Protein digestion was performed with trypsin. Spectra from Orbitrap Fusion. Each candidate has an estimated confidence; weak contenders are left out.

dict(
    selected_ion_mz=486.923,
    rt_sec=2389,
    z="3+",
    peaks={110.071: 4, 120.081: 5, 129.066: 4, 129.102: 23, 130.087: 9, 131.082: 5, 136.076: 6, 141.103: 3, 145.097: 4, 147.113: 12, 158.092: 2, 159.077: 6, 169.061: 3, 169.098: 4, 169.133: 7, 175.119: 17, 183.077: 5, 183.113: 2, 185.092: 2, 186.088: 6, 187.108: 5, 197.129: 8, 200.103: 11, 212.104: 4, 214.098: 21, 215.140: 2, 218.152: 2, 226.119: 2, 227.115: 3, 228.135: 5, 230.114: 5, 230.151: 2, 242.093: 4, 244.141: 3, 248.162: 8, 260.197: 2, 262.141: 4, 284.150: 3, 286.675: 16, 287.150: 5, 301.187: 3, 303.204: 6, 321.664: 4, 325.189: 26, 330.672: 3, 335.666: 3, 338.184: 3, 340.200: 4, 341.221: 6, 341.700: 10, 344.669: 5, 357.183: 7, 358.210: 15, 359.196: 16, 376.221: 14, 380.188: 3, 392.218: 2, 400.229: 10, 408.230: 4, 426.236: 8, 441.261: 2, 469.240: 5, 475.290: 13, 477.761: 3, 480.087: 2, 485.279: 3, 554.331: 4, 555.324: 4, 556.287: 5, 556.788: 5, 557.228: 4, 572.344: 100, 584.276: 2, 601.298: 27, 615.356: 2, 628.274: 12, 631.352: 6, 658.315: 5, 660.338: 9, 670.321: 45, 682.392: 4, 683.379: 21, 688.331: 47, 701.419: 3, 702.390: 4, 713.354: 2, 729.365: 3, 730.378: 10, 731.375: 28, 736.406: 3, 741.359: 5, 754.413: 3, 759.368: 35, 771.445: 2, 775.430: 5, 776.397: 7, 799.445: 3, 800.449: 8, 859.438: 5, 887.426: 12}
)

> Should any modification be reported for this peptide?
Modifications to report: none.

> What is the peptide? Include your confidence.
SREDLSAQPVQTK
Estimated probability: 99%

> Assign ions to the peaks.
129.102 y1-18 | 130.087 y1-17 | 131.082 SA-28 internal | 147.113 y1 | 159.077 SA internal | 169.133 PV-28 internal | 197.129 PV internal | 200.103 AQ internal | 212.104 QT-18 internal | 226.119 QP internal | 227.115 b2-17 | 228.135 VQ internal | 230.114 QT internal | 230.151 y2-18 | 244.141 b2 | 248.162 y2 | 286.675 y5^2 | 325.189 QPV internal | 335.666 b6-18^2 | 341.700 y6-18^2 | 344.669 b6^2 | 358.210 y3-18 | 359.196 y3-17 | 376.221 y3 | 380.188 b7^2 | 426.236 PVQT internal | 475.290 y4 | 554.331 y5-18 | 572.344 y5 | 584.276 b5-17 | 601.298 b5 | 660.338 a6 | 670.321 b6-18 | 682.392 y6-18 | 683.379 y6-17 | 688.331 b6 | 731.375 a7 | 741.359 b7-18 | 754.413 y7-17 | 759.368 b7 | 771.445 y7 | 887.426 b8

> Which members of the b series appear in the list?
b2, b5, b6, b7 and b8.